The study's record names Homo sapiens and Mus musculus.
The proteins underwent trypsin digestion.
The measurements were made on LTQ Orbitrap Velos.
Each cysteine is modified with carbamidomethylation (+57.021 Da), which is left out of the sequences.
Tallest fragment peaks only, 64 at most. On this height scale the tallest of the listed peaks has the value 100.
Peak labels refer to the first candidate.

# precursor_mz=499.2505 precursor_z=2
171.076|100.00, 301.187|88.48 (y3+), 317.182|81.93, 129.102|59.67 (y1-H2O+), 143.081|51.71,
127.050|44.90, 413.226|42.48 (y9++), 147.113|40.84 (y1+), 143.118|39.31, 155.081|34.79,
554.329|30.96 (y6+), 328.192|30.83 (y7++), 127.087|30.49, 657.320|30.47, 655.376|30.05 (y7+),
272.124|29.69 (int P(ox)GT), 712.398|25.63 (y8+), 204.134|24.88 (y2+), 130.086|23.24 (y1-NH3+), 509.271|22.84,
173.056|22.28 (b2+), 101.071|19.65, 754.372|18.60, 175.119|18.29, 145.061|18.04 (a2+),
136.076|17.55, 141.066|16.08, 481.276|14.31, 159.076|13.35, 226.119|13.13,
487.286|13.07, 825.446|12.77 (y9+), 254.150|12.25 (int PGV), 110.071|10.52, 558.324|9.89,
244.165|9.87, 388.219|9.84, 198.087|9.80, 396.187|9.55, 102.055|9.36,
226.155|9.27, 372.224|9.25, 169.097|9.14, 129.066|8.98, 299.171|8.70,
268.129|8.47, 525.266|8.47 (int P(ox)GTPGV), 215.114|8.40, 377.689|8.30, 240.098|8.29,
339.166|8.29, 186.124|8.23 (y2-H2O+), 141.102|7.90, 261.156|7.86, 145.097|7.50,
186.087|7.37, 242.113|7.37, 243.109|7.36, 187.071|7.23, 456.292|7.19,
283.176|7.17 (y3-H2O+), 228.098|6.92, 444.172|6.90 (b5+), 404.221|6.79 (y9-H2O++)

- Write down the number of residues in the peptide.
  11 residues.

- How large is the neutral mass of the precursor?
  It is 996.486 Da, since (m/z − 1.00728) × 2 gives that value.

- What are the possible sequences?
  GDP(ox)GTPGVPGK 90%